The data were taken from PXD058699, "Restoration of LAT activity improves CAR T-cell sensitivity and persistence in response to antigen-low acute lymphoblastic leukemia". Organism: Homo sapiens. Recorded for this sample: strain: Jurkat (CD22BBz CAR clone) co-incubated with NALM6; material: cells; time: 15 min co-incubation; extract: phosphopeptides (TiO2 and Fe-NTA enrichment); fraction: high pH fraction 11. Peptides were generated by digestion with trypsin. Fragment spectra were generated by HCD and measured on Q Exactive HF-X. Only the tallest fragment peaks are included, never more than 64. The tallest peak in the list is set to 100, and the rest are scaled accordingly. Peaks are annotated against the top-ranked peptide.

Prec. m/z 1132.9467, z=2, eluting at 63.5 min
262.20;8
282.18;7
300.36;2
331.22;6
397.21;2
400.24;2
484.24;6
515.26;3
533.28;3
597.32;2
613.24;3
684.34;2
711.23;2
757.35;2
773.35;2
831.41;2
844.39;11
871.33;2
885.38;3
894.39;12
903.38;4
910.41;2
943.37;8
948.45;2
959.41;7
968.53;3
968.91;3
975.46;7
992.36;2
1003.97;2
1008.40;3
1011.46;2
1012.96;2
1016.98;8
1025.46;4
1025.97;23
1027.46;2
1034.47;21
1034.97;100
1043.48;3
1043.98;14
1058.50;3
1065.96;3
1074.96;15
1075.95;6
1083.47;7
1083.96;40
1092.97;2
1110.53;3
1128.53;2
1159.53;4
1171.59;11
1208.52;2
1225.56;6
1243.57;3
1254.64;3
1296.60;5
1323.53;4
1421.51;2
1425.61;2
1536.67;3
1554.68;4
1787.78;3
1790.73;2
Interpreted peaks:
  282.18 y2
  397.21 y3
  484.24 y4
  597.32 y5
  757.35 y6
  844.39 y7
  959.41 y8
  1058.50 y9
  1159.53 y10
  1296.60 y11
  1554.68 y13
  262.20 b2
  711.23 b5
  1421.51 b11
  992.36 b16++
  1536.67 y13-H2O
  331.22 b3-H3PO4
  613.24 b5-H3PO4
  871.33 b7-H3PO4
  1008.40 b8-H3PO4
  1208.52 b10-H3PO4
  1323.53 b11-H3PO4
  943.37 b16-H3PO4++
  1083.96 precursor-H3PO4++
Proposed peptide: R(+6)VS(ph)S(ph)DEEHTVDSC(cam)ISDMK(+4)
Confidence in the match: confident
Elemental formula: C76[13C]6H133[2H]4N25O41P2S2 | Calculated monoisotopic mass: 2263.8773 Da | Cleavages seen: 12 of 17 | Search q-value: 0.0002 | Protein: Ubiquitin carboxyl-terminal hydrolase 34 (USP34, Q70CQ2) | Position in protein: 3356-3373 | Protein's organism: Homo sapiens | Residues whose order the peaks leave open: R1-V2, S3-D5, M17-K18